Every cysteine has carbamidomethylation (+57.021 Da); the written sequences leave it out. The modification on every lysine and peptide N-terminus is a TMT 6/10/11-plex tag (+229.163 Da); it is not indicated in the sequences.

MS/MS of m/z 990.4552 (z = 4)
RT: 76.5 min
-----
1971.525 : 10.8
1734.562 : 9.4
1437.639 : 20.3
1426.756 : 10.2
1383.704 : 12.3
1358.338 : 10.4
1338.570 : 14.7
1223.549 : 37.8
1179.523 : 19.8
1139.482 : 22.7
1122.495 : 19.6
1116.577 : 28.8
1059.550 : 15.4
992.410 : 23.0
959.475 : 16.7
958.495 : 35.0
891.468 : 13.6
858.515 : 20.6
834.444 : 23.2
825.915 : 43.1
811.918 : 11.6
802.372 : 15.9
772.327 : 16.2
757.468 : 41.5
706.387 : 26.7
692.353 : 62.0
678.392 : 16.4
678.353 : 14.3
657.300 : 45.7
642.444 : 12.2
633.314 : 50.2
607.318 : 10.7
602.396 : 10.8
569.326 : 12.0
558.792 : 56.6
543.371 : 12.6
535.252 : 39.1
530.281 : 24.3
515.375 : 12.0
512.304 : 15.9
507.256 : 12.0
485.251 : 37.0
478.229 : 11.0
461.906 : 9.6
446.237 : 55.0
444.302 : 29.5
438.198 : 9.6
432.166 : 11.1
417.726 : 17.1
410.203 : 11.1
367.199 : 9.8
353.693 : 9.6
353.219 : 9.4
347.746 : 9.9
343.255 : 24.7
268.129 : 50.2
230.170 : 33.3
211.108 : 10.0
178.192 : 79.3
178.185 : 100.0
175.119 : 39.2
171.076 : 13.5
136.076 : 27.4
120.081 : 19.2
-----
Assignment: GPQGHQGPAGPP[Oxidation]GPP[Oxidation]GP[Oxidation]PGP[Oxidation]PGVSGGGYDFGYDGDFYR
Conf.: 10%
Alternatives: GPQGHQGPAGPP[Oxidation]GP[Oxidation]PGPP[Oxidation]GP[Oxidation]PGVSGGGYDFGYDGDFYR - 10%; GPQGHQGPAGPP[Oxidation]GP[Oxidation]PGP[Oxidation]PGPP[Oxidation]GVSGGGYDFGYDGDFYR - 10%
Observed mass: 3957.792 Da
What each peak is under the best match:
y1: 175.119
y3: 485.251
y5: 657.300
y6: 772.327
y8: 992.410
y9: 1139.482
b3: 512.304
b4: 569.326
b5: 706.387
b5++: 353.693
b6: 834.444
b6++: 417.726
b7: 891.468
b7++: 446.237
b9: 1059.550
b9++: 530.281
b10: 1116.577
b10++: 558.792
b11++: 607.318
b13: 1383.704
b13++: 692.353
b16++: 825.915
b19++: 959.475
a5: 678.392
int(P[Oxidation]G): 171.076
int(PP[Oxidation]): 211.108
int(GPP[Oxidation]): 268.129
int(P[Oxidation]PGV): 367.199
int(P[Oxidation]GPP[Oxidation]G): 438.198
int(PP[Oxidation]GPP[Oxidation]): 478.229
int(PP[Oxidation]GPP[Oxidation]G): 535.252
immonium F: 120.081
immonium Y: 136.076
intact tag: 230.170

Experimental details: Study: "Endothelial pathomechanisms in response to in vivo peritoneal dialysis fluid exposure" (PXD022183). Material from Homo sapiens was analysed. Digest: trypsin. Measured on Q Exactive (HCD).